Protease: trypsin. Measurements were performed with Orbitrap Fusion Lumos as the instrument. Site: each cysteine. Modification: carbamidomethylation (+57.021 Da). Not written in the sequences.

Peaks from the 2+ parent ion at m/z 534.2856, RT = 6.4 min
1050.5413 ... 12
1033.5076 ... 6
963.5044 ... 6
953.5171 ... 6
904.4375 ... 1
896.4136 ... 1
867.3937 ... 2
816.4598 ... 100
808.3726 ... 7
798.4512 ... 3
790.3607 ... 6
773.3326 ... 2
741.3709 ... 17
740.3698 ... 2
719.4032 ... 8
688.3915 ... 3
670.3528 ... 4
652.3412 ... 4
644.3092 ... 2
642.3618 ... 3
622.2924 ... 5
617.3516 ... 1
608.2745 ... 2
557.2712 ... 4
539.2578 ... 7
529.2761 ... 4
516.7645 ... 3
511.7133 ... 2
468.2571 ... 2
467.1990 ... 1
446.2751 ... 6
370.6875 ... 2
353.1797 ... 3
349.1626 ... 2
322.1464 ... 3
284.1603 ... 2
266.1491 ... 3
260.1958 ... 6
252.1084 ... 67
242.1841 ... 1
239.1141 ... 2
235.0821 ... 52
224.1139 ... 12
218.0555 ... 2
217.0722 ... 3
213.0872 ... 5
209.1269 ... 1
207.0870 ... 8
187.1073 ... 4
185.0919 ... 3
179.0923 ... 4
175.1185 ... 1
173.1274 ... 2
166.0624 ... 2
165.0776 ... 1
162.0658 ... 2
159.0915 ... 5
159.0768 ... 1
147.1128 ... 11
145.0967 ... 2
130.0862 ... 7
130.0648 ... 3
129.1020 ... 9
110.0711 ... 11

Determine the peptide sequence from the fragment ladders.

For the precursor at m/z 534.2856 in charge state 2+, the neutral mass is 1066.557 Da.

For the y series, read from the C-terminus and start from water plus a proton (19.018):
y1 147.1128: +128.0950 = K
y2 260.1958: +113.0830 = L/I
y3 446.2751: +186.0793 = W
y 719.4032: +273.1281 = possibly C(+57.02) + L/I, or S + W (order not shown)
y 816.4598: +97.0566 = P
y 953.5171: +137.0573 = H
Delta mass, final y ion to intact peptide (MH+): 114.05 = N

b ladder, read from the N-terminal end, beginning with a proton (1.007):
b2 252.1084: +251.1011 = possibly H + N (order not shown)
b3 349.1626: +97.0542 = P
b 622.2924: +273.1298 = possibly C(+57.02) + L/I, or S + W (order not shown)
b 808.3726: +186.0802 = W
From the last b ion to the whole peptide (MH+ - H2O): 241.18 = possibly K + L/I (order not shown)

Result: NHP<273.1298>WLK, incomplete where a mass is shown. Read L as L or I.

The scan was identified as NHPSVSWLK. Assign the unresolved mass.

The gap of 273.1298 is SVS, calculated 273.132.
Its calculated mass is 1066.556 Da, and the precursor gives 1066.557.

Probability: 99%
Peak labels:
mz,ion
110.0711,imm H
129.1020,y(1)-H2O
130.0862,y(1)-NH3
147.1128,y(1)
159.0915,imm W
185.0919,internal-PS
187.1073,internal-SV
224.1139,a(2)
235.0821,b(2)-NH3
242.1841,y(2)-H2O
252.1084,b(2)
260.1958,y(2)
266.1491,internal-PSV-H2O
284.1603,internal-PSV
349.1626,b(3)
446.2751,y(3)
468.2571,y(8)-H2O 2+
557.2712,internal-PSVSW
622.2924,b(6)
670.3528,internal-PSVSWL
719.4032,y(6)
790.3607,b(7)-H2O
798.4512,y(7)-H2O
808.3726,b(7)
816.4598,y(7)
904.4375,b(8)-NH3
953.5171,y(8)